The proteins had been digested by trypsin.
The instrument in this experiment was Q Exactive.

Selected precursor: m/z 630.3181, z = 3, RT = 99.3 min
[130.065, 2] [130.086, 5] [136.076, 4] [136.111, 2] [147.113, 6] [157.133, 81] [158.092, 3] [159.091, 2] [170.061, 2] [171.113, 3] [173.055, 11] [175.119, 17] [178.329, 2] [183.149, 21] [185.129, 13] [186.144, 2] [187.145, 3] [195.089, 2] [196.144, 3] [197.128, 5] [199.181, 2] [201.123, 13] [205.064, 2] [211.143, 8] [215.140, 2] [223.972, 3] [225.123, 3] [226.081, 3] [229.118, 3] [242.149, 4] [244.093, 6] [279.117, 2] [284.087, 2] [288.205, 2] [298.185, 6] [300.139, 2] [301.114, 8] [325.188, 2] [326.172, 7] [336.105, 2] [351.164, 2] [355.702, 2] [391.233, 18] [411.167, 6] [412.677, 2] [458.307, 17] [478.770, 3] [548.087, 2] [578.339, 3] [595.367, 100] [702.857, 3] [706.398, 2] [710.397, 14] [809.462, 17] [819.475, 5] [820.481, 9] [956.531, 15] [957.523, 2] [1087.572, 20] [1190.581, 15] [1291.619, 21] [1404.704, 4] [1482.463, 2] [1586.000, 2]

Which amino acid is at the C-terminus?
R (arginine).

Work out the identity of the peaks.
mz,ion
175.119,y1 +R
288.205,y2 +L
458.307,y4 +GL
595.367,y5 +H
298.185,y5^2
710.397,y6 +D
355.702,y6^2
809.462,y7 +V
956.531,y8 +F
478.770,y8^2
1087.572,y9 +M
1190.581,y10 +C
1291.619,y11 +T
1404.704,y12 +L
702.857,y12^2
185.129,b2 +AI
242.149,b3 +G
158.092,y1-17
578.339,y5-17
157.133,a2
171.113,int. IG
173.055,int. GD
187.145,int. LT-28
195.089,int. HG
197.128,int. LT-18
205.064,int. TC
215.140,int. LT
244.093,int. DQ
279.117,int. MF
301.114,int. GDQ
336.105,int. TCM

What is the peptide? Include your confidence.
AIGDQLTCMFVDHGLLR - confident

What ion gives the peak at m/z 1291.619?
m/z 1291.619 is assigned as y11, that is, the last 11 residues (TCMFVDHGLLR), charge 1+.